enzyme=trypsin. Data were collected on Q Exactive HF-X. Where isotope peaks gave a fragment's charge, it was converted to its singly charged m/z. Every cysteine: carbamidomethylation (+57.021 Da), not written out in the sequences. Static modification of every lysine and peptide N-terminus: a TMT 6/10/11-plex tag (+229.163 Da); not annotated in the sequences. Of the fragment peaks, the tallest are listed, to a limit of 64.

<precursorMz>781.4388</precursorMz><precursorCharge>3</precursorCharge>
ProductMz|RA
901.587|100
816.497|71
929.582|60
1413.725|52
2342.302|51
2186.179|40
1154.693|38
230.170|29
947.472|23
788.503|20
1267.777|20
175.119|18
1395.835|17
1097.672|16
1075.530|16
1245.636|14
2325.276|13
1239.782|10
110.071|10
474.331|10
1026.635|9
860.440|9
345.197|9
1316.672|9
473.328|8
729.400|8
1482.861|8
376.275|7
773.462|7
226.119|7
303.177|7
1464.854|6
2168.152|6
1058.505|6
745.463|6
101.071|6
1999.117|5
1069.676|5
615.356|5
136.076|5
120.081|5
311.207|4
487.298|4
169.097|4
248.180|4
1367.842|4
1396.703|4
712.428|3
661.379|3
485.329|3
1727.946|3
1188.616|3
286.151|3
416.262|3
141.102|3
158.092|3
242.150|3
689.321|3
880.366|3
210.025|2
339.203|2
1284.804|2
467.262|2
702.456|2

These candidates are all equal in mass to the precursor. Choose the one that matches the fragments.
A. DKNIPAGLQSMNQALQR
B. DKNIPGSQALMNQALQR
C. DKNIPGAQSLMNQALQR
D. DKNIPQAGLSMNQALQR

Choice A, DKNIPAGLQSMNQALQR. Counting the matched b and y ions gives 24 for A, 17 for B, 19 for C and 21 for D.

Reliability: firm
Annotation: 101.07 = immonium Q, 141.10 = int(PA-CO), 158.09 = y(1)-NH3, 169.10 = int(PA), 175.12 = y(1), 226.12 = int(PAG), 230.17 = whole tag, 242.15 = int(LQ), 286.15 = y(2)-NH3, 303.18 = y(2), 339.20 = int(IPAG), 345.20 = b(1), 416.26 = y(3), 467.26 = int(PAGLQ), 487.30 = y(4), 615.36 = y(5), 702.46 = b(2), 729.40 = y(6), 788.50 = a(3), 816.50 = b(3), 860.44 = y(7), 901.59 = a(4), 929.58 = b(4), 947.47 = y(8), 1026.64 = b(5), 1058.51 = y(9)-NH3, 1069.68 = a(6), 1075.53 = y(9), 1097.67 = b(6), 1154.69 = b(7), 1188.62 = y(10), 1239.78 = a(8), 1245.64 = y(11), 1267.78 = b(8), 1316.67 = y(12), 1367.84 = a(9), 1395.84 = b(9), 1396.70 = y(13)-NH3, 1413.73 = y(13), 1464.85 = b(10)-H2O, 1482.86 = b(10), 1727.95 = b(12), 2342.30 = p